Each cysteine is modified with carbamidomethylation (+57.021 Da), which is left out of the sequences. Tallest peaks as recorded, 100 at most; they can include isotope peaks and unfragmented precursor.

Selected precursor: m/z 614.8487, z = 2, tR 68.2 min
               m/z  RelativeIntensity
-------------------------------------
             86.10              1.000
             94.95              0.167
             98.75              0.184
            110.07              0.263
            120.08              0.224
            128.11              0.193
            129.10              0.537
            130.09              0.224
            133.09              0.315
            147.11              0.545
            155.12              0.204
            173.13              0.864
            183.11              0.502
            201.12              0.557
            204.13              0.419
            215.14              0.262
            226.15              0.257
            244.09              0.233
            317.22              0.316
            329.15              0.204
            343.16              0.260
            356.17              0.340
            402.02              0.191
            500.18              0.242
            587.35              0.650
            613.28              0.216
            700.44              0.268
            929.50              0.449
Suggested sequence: VTVNDLAQALGK 0.99
Chemical formula: C53H93N15O18
Calculated monoisotopic mass: 1227.6823 Da
Precursor error: +0.4 ppm
Share of listed intensity explained: 67%
Bonds covered: 7 of 11
Source protein: Ribonuclease R (rnr, A0A0H2UPW1)
Protein's organism: Streptococcus pneumoniae
Assigned peaks: y1 = 147.11 | y2 = 204.13 | y3 = 317.22 | y6 = 587.35 | y7 = 700.44 | y9 = 929.50 | b2 = 201.12 | y1-H2O = 129.10 | y1-NH3 = 130.09 | b2-H2O = 183.11 | a2 = 173.13 | VND internal = 329.15 | NDL internal = 343.16 | L/I immonium = 86.10

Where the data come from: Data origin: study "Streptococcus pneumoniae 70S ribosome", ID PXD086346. Sample origin: Streptococcus pneumoniae TIGR4. Sample conditions: strain: TIGR4; material: purified 70S ribosome; extract: in-gel trypsin digest, three gel slices. The digesting enzyme was trypsin. Instrument for these spectra: Q Exactive HF.